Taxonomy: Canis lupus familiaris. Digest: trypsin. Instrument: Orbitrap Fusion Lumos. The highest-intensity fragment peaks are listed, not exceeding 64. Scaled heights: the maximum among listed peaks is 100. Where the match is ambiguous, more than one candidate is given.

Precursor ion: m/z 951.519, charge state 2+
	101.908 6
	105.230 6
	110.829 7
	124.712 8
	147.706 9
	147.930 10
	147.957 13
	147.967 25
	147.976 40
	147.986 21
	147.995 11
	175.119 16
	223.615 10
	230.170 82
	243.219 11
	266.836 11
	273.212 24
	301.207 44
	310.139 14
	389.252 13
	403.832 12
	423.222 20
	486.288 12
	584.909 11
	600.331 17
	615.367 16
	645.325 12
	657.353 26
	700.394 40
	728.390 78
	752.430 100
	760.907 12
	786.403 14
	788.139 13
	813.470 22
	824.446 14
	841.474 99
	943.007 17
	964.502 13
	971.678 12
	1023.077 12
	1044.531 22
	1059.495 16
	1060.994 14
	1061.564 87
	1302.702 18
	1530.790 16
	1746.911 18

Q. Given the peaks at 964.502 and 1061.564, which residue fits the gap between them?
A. It works out to 97.062, which fits proline (P) (residue mass 97.053).

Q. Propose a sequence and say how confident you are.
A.
#1 [+229.1629]-AANNGALPPDLSYITR (confidence 0.99)

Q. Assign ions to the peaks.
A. 175.119: y1 +R, 389.252: y3 +IT, 752.430: y6 +LSY, 964.502: y8 +PD, 1061.564: y9 +P, 1302.702: y12 +GAL, 1530.790: y14 +NN, 301.207: b1 +[+229.1629]-A, 486.288: b3 +AN, 600.331: b4 +N, 657.353: b5 +G, 728.390: b6 +A, 841.474: b7 +L, 1044.531: y9-17, 824.446: b7-17, 273.212: a1, 700.394: a6, 943.007: precursor-17(2+), 310.139: PPD internal, 423.222: LPPD internal, 230.170: cleaved tag

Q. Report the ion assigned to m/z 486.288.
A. The peak at m/z 486.288 is b3: the first 3 residues (AAN), charge 1+.

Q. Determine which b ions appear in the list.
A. b1, b3, b4, b5, b6 and b7.

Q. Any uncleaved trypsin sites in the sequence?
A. None present.

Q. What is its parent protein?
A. Cytochrome c1, heme protein, mitochondrial (CYC1, A0A8P0S7E2), residues 237 to 252.